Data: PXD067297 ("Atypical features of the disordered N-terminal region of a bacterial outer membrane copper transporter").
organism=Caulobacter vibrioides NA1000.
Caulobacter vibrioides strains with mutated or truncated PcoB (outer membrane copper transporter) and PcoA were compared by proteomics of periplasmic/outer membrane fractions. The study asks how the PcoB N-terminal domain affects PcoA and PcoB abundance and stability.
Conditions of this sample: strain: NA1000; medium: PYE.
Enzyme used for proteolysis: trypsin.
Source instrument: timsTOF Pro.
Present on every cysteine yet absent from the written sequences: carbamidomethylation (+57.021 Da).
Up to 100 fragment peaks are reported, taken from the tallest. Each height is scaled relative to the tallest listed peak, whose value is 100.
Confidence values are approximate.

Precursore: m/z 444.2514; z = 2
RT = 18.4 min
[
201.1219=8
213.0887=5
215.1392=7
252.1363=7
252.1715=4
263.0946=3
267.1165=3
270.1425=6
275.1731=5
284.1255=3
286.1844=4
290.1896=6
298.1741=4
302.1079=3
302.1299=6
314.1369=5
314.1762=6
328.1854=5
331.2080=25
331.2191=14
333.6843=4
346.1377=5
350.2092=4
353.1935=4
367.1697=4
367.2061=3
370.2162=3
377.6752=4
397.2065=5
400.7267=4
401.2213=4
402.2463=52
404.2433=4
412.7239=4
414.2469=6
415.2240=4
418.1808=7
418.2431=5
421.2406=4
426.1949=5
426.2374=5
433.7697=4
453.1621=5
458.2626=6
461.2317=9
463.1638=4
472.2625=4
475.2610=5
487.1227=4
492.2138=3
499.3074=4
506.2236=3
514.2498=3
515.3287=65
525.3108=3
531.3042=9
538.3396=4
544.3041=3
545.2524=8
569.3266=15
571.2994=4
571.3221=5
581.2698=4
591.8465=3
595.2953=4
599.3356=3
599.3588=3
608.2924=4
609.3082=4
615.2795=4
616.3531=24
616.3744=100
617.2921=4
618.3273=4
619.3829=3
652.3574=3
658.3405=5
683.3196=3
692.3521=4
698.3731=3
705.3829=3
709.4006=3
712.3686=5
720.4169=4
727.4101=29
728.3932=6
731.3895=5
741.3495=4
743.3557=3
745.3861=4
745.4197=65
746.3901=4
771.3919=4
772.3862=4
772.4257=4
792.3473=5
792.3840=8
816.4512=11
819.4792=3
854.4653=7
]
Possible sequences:
1. AAETLAGVR	99%
Molecular formula: C37H66N12O13; Bonds covered: 6 of 8; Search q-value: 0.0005; Source protein: Cell division protein FtsX (ftsX, A0A0H3C8Q6); Order not shown by the fragments: G7-R9
Fragment annotation: {"616.3744": "y6", "515.3287": "y5", "745.4197": "y7", "402.2463": "y4", "727.4101": "y7-H2O", "331.2080": "y3", "816.4512": "y8", "215.1392": "int(TL)", "728.3932": "y7-NH3", "314.1762": "y3-NH3", "599.3588": "y6-NH3"}